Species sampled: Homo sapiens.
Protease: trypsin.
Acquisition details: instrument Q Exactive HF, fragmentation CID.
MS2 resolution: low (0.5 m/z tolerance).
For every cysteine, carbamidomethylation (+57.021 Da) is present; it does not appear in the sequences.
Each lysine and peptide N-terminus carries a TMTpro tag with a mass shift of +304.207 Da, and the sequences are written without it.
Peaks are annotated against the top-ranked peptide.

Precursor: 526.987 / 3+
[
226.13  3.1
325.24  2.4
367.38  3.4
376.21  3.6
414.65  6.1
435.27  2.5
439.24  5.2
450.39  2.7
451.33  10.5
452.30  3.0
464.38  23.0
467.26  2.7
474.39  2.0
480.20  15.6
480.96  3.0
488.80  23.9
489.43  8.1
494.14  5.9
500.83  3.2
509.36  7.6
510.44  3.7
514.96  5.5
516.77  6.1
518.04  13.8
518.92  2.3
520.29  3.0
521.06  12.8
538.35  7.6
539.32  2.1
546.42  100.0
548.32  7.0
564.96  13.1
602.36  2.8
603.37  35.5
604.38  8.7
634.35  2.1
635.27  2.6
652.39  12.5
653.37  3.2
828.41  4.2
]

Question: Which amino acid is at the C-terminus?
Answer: Lysine, i.e. K.

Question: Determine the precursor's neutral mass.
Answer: 1577.939 Da, i.e. (m/z − 1.00728) × 3.

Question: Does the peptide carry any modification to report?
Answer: Negative.

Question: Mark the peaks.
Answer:
  603.37 b4
  488.80 y6++
  464.38 b7++
  480.20 y6-NH3++ or y6-H2O++
  564.96 b9++
  652.39 y3
  451.33 y1
  604.38 b4 M+1
  828.41 b6
  376.21 b1
  653.37 y3 M+1
  226.13 y1++
  452.30 y1 M+1
  520.29 y2-H2O
  602.36 y9++
  634.35 y3-H2O

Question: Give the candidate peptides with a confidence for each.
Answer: AAGVPQVNSK, 0.99

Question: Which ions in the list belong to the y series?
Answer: y1, y3, y6 and y9.